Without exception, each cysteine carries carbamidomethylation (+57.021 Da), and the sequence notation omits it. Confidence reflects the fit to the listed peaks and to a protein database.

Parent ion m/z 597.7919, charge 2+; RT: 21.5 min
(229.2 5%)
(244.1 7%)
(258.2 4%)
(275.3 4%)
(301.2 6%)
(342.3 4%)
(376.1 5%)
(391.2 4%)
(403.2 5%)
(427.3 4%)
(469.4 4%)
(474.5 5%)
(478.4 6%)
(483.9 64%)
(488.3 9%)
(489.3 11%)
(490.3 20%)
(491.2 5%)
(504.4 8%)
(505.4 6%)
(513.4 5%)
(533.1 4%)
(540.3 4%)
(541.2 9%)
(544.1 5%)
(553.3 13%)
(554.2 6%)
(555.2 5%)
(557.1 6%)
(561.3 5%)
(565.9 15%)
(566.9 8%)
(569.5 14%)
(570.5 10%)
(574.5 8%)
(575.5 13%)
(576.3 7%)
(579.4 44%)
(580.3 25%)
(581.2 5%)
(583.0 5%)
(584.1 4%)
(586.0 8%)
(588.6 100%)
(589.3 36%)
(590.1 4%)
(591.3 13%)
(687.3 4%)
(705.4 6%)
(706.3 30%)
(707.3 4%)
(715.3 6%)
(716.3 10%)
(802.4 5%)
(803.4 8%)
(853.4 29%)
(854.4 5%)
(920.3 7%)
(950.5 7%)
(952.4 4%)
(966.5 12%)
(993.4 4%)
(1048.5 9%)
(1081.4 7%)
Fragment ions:
y2 275.3
y3 403.2
y4 490.3
y5 591.3
y6 706.3
y7 853.4
y7++ 427.3
y8 966.5
y8++ 483.9
y9 1081.4
y9++ 541.2
b2 229.2
b3 342.3
b4 489.3
b6 705.4
b8 920.3
b9 1048.5
y2-NH3 258.2
b6-H2O 687.3
precursor-H2O++ 588.6
y4 M+1 491.2
y6 M+1 707.3
y7 M+1 854.4
Ranking: {"IDIM[+15.9949]DTSQQK": "99%"}
Modified residues: oxidation on M4
Chemical formula: C48H83N13O20S
Share of listed intensity explained: 50%
Backbone bonds with an ion: 9 of 9
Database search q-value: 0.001
Measured neutral mass: 1193.569 Da
Specificity: one end was not made by the enzyme

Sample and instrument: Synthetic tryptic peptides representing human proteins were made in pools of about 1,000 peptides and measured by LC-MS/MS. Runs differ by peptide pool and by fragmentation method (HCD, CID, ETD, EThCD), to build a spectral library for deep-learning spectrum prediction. Conditions of this sample: run type: standard; material: synthetic tryptic peptide pool. The instrument was Orbitrap Fusion ETD, and the fragmentation method was CID. Fragment m/z values are accurate only to about 0.5. Sample: chemically synthesised peptides.